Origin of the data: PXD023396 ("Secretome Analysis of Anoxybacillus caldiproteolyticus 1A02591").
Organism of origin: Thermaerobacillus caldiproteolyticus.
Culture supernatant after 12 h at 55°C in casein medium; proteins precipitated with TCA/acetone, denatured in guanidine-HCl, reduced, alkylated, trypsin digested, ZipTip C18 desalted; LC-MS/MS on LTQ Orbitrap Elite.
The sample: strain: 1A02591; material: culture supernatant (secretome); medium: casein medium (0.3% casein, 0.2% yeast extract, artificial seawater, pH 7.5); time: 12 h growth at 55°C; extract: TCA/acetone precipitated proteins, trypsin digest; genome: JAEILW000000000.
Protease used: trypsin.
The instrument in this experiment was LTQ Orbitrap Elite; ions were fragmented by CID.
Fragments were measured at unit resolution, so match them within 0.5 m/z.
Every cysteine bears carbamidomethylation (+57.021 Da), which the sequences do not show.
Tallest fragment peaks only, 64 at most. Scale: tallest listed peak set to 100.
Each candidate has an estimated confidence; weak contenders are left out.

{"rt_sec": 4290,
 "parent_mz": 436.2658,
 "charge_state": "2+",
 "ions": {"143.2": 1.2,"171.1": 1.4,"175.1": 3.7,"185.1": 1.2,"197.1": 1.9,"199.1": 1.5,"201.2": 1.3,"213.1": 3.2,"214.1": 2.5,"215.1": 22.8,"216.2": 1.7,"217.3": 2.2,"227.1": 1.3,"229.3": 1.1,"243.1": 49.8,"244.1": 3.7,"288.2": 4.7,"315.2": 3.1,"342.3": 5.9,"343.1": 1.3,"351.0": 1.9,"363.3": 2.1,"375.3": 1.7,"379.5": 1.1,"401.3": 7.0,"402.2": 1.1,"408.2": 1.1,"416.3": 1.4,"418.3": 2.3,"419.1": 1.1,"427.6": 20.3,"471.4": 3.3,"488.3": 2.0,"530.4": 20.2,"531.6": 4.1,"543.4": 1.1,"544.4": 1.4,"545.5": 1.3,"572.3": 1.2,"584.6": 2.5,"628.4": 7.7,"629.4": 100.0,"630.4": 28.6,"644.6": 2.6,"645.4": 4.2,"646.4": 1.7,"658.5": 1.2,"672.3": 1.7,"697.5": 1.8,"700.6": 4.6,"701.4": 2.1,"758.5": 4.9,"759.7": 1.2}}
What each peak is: 175.1 is y1 +R, 288.2 is y2 +I, 401.3 is y3 +I, 530.4 is y4 +E, 629.4 is y5 +V, 315.2 is y5^2, 758.5 is y6 +E, 243.1 is b2 +LE, 342.3 is b3 +V, 471.4 is b4 +E, 215.1 is a2, 427.6 is precursor-18^2, 402.2 is y3 13C, 531.6 is y4 13C, 630.4 is y5 13C, 759.7 is y6 13C
Peptide call: LEVEIIR
Chance of being right: 99%
Calculated mass: 870.5175 Da
Share of listed intensity explained: 79%
Source protein: 3-hydroxyacyl-[acyl-carrier-protein] dehydratase FabZ (fabZ, A0A7V9Z5N6)
Location: 105-111
Neutral mass: 870.517 Da